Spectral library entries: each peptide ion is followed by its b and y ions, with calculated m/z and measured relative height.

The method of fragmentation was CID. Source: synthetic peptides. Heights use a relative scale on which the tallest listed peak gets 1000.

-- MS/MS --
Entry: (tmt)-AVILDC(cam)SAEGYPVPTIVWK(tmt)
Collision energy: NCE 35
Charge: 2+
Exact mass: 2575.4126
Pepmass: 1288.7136
m/z (Th)             RelativeIntensity    ion
--------------------------------------------------------------
376.28               40                   y1
400.28               60                   b2
513.36               120                  b3
562.36               240                  y2
626.44               100                  b4
661.42               170                  y3
741.47               370                  b5
774.51               50                   y4
875.56               20                   y5
901.50               90                   b6
918.48               10                   y14 2+
972.61               690                  y6
988.53               120                  b7
1059.57              140                  b8
1071.68              50                   y7
1168.73              1000                 y8
1188.61              410                  b9
1245.63              350                  b10
1331.79              90                   y9
1388.81              350                  y10
1408.70              790                  b11
1505.75              50                   b12
1517.86              90                   y11
1588.89              70                   y12
1604.82              310                  b13
1675.93              70                   y13
1802.92              20                   b15
1835.96              130                  y14
1916.00              30                   b16
1950.98              60                   y15

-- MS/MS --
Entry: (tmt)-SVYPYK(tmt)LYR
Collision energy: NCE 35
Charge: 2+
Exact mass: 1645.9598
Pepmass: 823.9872
m/z (Th)             RelativeIntensity    ion
--------------------------------------------------------------
317.20               260                  b1
338.18               20                   y2
416.27               400                  b2
451.27               40                   y3
534.82               110                  y6 2+
579.33               470                  b3
598.86               130                  b6 2+
616.36               110                  y7 2+
655.40               220                  b7 2+
665.89               60                   y8 2+
676.39               20                   b4
736.93               250                  b8 2+
808.52               100                  y4
839.45               30                   b5
971.59               50                   y5
1068.64              1000                 y6
1196.71              50                   b6
1231.70              560                  y7
1309.79              60                   b7
1330.77              220                  y8
1472.86              190                  b8

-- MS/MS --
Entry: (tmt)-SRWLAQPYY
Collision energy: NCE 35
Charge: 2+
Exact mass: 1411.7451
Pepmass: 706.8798
m/z (Th)             RelativeIntensity    ion
--------------------------------------------------------------
317.20               10                   b1
345.14               150                  y2
386.74               20                   b4 2+
422.26               30                   b5 2+
442.20               310                  y3
473.30               50                   b2
486.28               550                  b6 2+
534.81               550                  b7 2+
570.26               10                   y4
616.34               800                  b8 2+
641.29               20                   y5
659.38               20                   b3
772.47               90                   b4
843.50               190                  b5
971.56               1000                 b6
1096.56              20                   y8
1231.68              20                   b8

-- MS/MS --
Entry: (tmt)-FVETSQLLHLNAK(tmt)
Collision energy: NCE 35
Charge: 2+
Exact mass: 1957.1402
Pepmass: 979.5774
m/z (Th)             RelativeIntensity    ion
--------------------------------------------------------------
376.28               289                  y1
377.24               200                  b1
447.31               200                  y2
476.31               333                  b2
561.36               511                  y3
605.35               355                  b3
642.86               44                   b9 2+
674.44               556                  y4
677.41               67                   y10 2+
699.40               44                   b10 2+
706.40               200                  b4
756.42               156                  b11 2+
791.46               133                  y12 2+
793.43               200                  b5
811.50               1000                 y5
921.49               511                  b6
924.58               622                  y6
1034.57              578                  b7
1037.67              222                  y7
1147.66              822                  b8
1165.73              111                  y8
1252.76              200                  y9
1284.71              333                  b9
1353.81              244                  y10
1397.80              222                  b10
1482.85              133                  y11
1511.84              89                   b11
1581.92              156                  y12
1582.88              200                  b12